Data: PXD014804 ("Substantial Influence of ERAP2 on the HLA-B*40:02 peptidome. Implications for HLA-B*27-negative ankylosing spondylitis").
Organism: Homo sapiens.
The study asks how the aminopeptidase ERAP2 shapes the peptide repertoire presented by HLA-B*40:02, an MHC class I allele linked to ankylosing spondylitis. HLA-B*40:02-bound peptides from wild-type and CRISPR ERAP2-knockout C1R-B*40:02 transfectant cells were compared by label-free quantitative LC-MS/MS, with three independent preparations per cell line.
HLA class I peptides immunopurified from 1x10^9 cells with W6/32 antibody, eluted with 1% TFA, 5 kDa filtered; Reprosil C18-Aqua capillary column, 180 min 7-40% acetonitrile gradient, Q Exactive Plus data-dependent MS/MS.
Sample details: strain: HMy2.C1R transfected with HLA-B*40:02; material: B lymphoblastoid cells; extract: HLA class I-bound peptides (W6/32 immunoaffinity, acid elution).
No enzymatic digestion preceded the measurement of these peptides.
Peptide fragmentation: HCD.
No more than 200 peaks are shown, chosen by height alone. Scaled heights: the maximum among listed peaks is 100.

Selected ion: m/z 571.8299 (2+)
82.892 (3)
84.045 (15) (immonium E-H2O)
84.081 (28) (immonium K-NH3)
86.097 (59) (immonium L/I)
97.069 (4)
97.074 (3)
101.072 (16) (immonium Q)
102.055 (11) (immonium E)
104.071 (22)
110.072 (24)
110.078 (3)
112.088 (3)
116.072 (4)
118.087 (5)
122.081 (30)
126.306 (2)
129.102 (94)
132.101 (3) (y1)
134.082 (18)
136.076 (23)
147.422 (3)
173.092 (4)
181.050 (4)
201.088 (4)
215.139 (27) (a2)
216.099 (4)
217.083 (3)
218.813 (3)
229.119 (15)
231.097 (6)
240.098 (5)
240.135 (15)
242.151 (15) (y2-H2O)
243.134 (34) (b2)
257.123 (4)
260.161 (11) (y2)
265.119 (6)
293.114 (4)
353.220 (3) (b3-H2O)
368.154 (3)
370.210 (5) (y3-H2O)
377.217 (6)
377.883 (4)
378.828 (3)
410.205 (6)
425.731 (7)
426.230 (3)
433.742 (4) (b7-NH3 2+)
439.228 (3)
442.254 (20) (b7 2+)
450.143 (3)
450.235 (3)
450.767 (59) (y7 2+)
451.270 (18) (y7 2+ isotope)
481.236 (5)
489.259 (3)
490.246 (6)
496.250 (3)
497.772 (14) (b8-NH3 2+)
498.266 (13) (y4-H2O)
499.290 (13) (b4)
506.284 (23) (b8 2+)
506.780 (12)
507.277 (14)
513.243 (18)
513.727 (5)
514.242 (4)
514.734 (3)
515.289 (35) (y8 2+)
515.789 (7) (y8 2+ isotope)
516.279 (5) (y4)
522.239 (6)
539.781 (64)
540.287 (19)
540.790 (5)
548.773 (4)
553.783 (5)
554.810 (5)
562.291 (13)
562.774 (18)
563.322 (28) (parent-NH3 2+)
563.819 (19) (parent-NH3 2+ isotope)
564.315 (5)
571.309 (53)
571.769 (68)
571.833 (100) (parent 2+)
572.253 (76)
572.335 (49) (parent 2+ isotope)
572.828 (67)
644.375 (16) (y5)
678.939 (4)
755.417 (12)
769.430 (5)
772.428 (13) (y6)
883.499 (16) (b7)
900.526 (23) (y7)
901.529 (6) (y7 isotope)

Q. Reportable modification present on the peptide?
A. No modification to report.

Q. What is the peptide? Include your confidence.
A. LEKQKQQQL
Confidence: 99%

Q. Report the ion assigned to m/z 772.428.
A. m/z 772.428 is y6: the last 6 residues (QKQQQL), charge 1+.

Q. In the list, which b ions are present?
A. b2, b4, b7 and b8.

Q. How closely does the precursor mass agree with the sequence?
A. Error -0.2 ppm vs. calculated m/z 571.8300.